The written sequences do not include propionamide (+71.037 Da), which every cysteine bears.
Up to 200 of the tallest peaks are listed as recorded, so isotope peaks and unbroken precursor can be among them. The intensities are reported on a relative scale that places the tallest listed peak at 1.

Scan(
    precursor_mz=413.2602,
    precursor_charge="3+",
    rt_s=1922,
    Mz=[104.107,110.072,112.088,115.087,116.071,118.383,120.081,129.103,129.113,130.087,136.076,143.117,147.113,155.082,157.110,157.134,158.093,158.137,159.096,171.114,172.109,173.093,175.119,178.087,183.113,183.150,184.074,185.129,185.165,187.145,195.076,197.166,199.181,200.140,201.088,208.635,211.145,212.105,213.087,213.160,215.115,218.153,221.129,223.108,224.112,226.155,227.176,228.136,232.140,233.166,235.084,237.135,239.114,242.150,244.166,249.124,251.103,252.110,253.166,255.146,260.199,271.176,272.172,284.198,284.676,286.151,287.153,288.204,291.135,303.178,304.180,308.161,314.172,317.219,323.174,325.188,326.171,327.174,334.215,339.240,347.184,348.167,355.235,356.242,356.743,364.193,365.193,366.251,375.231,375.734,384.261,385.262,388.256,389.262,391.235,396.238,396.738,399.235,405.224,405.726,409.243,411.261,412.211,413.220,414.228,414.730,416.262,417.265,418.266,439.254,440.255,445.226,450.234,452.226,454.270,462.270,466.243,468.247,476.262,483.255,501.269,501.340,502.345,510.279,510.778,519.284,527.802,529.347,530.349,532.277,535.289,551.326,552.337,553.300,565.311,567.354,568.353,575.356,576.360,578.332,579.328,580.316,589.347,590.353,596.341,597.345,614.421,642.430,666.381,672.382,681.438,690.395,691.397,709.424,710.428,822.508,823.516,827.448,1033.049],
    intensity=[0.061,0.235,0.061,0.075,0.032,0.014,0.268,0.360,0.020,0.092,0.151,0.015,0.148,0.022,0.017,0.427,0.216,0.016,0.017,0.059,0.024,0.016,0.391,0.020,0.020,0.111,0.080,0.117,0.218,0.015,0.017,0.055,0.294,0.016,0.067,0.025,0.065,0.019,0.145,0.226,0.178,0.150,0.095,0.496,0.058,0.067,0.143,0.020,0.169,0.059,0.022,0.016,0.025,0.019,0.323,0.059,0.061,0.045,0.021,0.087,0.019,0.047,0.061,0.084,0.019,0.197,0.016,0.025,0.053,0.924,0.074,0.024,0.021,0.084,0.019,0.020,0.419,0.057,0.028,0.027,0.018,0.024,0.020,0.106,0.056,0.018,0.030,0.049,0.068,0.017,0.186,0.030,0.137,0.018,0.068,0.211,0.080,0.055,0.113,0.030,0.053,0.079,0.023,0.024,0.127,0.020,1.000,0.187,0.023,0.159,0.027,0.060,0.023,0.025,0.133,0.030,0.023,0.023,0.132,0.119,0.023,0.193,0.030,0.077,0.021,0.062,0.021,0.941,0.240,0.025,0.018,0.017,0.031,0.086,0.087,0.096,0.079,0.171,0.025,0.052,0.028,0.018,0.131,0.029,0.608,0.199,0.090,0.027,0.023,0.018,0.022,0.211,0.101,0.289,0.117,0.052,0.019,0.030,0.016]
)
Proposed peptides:
1. AAKPDLILIAGR, 99%
PTMs: none | Molecular formula: C56H100N16O15 | Monoisotopic mass: 1236.7554 Da | Mass error: +2.7 ppm | Explained intensity: 45% | Bonds covered: 8 of 11 | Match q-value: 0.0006
Marked peaks:
175.119 → y1
232.140 → y2
303.178 → y3
416.262 → y4
208.635 → y4^2+
529.347 → y5
642.430 → y6
271.176 → b3
483.255 → b5
596.341 → b6
709.424 → b7
822.508 → b8
157.110 → y1-18
158.093 → y1-17
215.115 → y2-17
286.151 → y3-17
399.235 → y4-17
575.356 → y11-17^2+
253.166 → b3-18
578.332 → b6-18
115.087 → a2
242.150 → internal IAG
326.171 → internal PDL
355.235 → internal LIAG
439.254 → internal PDLI
454.270 → internal KPDL
552.337 → internal PDLIL
112.088 → imm(R-17)
129.113 → imm(R)
159.096 → y1-17 M+1
287.153 → y3-17 M+1
304.180 → y3 M+1
327.174 → internal PDL M+1
417.265 → y4 M+1
418.266 → y4 M+2
440.255 → internal PDLI M+1
530.349 → y5 M+1
597.345 → b6 M+1
710.428 → b7 M+1
823.516 → b8 M+1

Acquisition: Proteolysis: trypsin. Instrument of acquisition: Q Exactive.